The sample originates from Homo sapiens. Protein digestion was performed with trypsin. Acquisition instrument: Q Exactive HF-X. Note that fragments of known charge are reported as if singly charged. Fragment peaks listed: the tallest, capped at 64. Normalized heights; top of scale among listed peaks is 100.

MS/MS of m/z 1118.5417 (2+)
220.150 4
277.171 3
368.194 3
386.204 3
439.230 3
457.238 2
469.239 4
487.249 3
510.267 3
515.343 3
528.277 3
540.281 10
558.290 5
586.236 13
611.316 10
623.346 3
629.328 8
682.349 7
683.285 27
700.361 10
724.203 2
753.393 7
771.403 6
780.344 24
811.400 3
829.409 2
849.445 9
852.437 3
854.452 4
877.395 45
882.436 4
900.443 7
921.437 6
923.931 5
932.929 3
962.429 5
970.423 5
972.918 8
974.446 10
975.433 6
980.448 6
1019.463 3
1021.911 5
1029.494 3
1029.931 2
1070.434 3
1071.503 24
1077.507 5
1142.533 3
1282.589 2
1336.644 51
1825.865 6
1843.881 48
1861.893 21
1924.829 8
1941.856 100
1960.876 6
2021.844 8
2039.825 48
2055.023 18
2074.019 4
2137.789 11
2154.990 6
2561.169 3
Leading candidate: TAATAAAAAAEPPAPPPPPPPEED (99%)
Modifications: none | Chemical formula: C99H150N24O35 | Matched intensity: 40% | Bond coverage: 13 of 23 | Protein: Retinoblastoma-associated protein (RB1, P06400) | Residues: 9-32 | Observed mass: 2235.069 Da | Peptide ends: one end was not made by the enzyme | Stretches of unproven order: T1-A6, P20-D24
Interpreted peaks: 469.239 = b(6)-H2O, 487.249 = b(6), 540.281 = b(7)-H2O, 558.290 = b(7), 586.236 = y(5), 611.316 = b(8)-H2O, 629.328 = b(8), 682.349 = b(9)-H2O, 683.285 = y(6), 700.361 = b(9), 753.393 = b(10)-H2O, 771.403 = b(10), 780.344 = y(7), 877.395 = y(8), 882.436 = b(11)-H2O, 900.443 = b(11), 974.446 = y(9), 1071.503 = y(10), 1142.533 = y(11), 1336.644 = y(13)